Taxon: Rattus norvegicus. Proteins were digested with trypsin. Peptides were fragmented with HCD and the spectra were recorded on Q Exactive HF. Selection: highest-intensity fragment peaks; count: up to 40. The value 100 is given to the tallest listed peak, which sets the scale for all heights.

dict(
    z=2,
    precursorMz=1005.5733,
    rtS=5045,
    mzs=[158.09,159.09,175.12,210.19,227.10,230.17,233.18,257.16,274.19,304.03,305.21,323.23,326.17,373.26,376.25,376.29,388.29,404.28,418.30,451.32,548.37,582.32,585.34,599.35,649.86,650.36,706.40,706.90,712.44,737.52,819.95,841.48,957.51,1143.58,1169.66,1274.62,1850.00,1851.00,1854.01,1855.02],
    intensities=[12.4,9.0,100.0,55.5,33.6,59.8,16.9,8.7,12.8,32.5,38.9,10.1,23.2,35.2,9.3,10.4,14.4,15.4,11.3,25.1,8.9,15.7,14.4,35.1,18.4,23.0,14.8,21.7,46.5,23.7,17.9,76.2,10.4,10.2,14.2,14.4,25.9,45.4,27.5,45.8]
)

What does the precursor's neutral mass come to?
2009.132 Da, which is the difference m/z − 1.00728 multiplied by 2.

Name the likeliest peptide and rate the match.
(tmtpro)-K(tmtpro)MWDELPEVVR
Confidence in the match: 99%
Close rivals: none in contention

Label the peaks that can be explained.
158.09 y1-NH3 | 159.09 immonium W | 175.12 y1 | 227.10 int PE | 257.16 y2-NH3 | 274.19 y2 | 305.21 tag ion | 326.17 int PEV | 373.26 y3 | 582.32 y5-NH3 | 599.35 y5 | 649.86 b5++ | 650.36 b5++ 13C | 706.40 b6++ | 706.90 b6++ 13C | 712.44 y6 | 737.52 b1 | 841.48 y7 | 1169.66 b4

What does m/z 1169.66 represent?
m/z 1169.66, ion b4, the first 4 residues (KMWD), charge 1+.